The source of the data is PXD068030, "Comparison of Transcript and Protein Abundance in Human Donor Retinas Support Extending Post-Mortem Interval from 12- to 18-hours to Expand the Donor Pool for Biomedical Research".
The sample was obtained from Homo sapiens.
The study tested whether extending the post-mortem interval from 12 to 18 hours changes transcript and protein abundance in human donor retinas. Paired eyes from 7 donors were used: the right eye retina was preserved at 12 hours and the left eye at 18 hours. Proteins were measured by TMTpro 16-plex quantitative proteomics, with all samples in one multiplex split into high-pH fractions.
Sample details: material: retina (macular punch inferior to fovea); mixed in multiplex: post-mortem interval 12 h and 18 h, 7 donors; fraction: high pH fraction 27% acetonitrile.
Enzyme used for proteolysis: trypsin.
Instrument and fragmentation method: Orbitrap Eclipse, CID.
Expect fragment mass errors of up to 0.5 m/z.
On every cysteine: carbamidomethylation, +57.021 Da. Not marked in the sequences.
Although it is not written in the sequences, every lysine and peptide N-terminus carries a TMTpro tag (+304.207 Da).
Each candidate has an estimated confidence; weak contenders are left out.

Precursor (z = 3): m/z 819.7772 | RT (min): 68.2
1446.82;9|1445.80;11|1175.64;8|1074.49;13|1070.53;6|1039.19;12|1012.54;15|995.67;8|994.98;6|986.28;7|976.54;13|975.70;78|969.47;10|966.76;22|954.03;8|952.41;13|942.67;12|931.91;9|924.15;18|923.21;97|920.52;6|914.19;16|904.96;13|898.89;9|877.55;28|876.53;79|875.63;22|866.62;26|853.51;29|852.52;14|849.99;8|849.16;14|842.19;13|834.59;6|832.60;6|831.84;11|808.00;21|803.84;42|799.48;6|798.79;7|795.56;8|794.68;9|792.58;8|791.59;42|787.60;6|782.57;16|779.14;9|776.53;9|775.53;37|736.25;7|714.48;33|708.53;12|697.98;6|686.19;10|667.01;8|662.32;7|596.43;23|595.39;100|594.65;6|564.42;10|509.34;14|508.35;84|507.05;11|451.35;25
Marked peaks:
m/z 451.35: y1 +K
m/z 508.35: y2 +G
m/z 595.39: y3 +S
m/z 708.53: y4 +L
m/z 852.52: y6 +GS
m/z 1012.54: y7 +C
m/z 507.05: y7(2+)
m/z 686.19: y11(2+)
m/z 791.59: y13(2+) +PN
m/z 842.19: y14(2+) +T
m/z 898.89: y15(2+) +L
m/z 662.32: b3 +DLE
m/z 775.53: b4 +L
m/z 876.53: b5 +T
m/z 667.01: b10(2+)
m/z 1445.80: b11 +L
m/z 803.84: b12(2+) +C
m/z 831.84: b13(2+) +G
m/z 875.63: b14(2+) +S
m/z 931.91: b15(2+) +L
m/z 975.70: b16(2+) +S
m/z 834.59: y6-H2O
m/z 782.57: y13-H2O(2+)
m/z 954.03: y16-H2O(2+)
m/z 1070.53: b7-NH3
m/z 714.48: b11-H2O(2+)
m/z 866.62: b14-H2O(2+)
m/z 923.21: b15-H2O(2+)
m/z 966.76: b16-H2O(2+)
m/z 994.98: b17-H2O(2+)
m/z 509.34: y2 M+1
m/z 596.43: y3 M+1
m/z 776.53: b4 M+1
m/z 877.55: b5 M+1
m/z 1446.82: b11 M+1
Likeliest peptide: DLELTPNSGTLCGSLSGK
Certainty: near certain, 99%
Mods: only the fixed ones; Molecular formula: C92[13C]14H179N23[15N]4O36S; Mass error: +0.8 ppm; Cleavages seen: 12 of 17; Protein match: MAGUK p55 subfamily member 2 (MPP2, Q14168); Species: Homo sapiens; Measured neutral mass: 2456.310 Da; Order not fixed by the main ion series: D1-E3, P6-N7, S8-T10